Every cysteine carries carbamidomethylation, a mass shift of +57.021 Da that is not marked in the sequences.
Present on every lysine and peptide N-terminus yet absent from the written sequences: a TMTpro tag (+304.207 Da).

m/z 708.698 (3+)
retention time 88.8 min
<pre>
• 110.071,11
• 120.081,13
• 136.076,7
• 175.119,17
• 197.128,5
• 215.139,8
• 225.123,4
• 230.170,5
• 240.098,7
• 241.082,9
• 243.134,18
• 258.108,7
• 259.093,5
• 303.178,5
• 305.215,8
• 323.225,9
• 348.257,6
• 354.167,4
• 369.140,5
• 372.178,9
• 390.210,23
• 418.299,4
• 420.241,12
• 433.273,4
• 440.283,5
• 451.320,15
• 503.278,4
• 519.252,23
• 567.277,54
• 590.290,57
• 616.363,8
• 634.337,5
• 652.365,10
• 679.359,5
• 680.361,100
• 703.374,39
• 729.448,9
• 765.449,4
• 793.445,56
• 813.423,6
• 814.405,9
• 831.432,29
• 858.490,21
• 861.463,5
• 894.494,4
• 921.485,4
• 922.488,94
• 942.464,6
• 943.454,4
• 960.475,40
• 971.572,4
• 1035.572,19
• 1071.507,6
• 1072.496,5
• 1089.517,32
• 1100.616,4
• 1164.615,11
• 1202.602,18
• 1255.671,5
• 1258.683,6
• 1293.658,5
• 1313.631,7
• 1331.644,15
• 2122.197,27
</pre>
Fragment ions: 175.119 (y1) | 215.139 (int. LE-28) | 225.123 (int. LE-18) | 240.098 (int. EQ-18) | 241.082 (int. EE-18) | 243.134 (int. LE) | 258.108 (int. EQ) | 259.093 (int. EE) | 303.178 (y2) | 305.215 (intact tag) | 354.167 (int. ELE-18) | 372.178 (int. ELE) | 390.210 (y3) | 420.241 (b1) | 503.278 (b2-64) | 519.252 (y4) | 567.277 (b2) | 590.290 (y5) | 616.363 (b3-64) | 652.365 (a3) | 680.361 (b3) | 703.374 (y6) | 729.448 (b4-64) | 765.449 (a4) | 793.445 (b4) | 813.423 (y7-18) | 814.405 (y7-17) | 831.432 (y7) | 858.490 (b5-64) | 894.494 (a5) | 922.488 (b5) | 942.464 (y8-18) | 943.454 (y8-17) | 960.475 (y8) | 971.572 (b6-64) | 1035.572 (b6) | 1071.507 (y9-18) | 1072.496 (y9-17) | 1089.517 (y9) | 1100.616 (b7-64) | 1164.615 (b7) | 1202.602 (y10) | 1293.658 (b8) | 1313.631 (y11-18) | 1331.644 (y11)
Candidate: DM(ox)LLELEEQLAESQR, 99%
Modified residues: oxidation on M2 | Theoretical neutral mass: 2123.0741 Da | Share of listed intensity explained: 85% | Bond coverage: 14 of 14 | Measured neutral mass: 2123.072 Da | Residues the ladder does not order: none

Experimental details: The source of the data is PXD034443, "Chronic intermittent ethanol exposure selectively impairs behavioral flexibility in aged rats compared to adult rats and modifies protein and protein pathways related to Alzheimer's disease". Species: Rattus norvegicus. The sample: material: hippocampus; time: aged (70 weeks old at start); tmt mix: ethanol gavage and water gavage rats; fraction: 11. Proteolysis was carried out with trypsin. Acquisition instrument: Q Exactive HF.